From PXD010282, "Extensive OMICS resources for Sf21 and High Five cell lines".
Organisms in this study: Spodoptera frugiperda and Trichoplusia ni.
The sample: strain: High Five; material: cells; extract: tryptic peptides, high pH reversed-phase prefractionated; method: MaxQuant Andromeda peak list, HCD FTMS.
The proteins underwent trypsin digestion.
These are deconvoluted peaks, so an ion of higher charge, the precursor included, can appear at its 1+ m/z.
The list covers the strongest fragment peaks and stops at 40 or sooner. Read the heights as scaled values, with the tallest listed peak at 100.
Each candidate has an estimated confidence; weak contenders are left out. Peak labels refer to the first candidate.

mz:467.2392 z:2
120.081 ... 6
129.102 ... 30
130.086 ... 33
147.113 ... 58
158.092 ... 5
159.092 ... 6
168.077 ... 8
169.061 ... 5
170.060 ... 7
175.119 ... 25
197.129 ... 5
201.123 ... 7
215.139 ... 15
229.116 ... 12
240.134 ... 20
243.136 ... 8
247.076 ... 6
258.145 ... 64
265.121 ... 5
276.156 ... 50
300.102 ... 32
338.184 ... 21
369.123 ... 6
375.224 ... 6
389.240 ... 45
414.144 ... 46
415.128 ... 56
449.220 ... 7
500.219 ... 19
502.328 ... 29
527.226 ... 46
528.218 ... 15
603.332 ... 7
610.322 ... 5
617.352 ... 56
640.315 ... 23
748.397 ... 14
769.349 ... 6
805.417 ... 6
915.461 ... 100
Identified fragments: y1-H2O at 129.10, y1-NH3 at 130.09, y1 at 147.11, a2 at 158.09, b2-H2O at 168.08, b2-NH3 at 169.06, int IE-CO at 215.14, int IE at 243.14, int MD at 247.08, y2-H2O at 258.15, y2 at 276.16, b3-NH3 at 300.10, y3 at 389.24, b4-H2O at 414.14, b4-NH3 at 415.13, y4 at 502.33, b5-H2O at 527.23, b5-NH3 at 528.22, y5 at 617.35, b6-H2O at 640.32, y6 at 748.40, b7-H2O at 769.35, y7 at 805.42
Peptide: QGMDIIEK (confidence 0.99)
Mods: none; Chemical formula: C39H68N10O14S; Calculated mass: 932.4637 Da; Measured neutral mass: 932.464 Da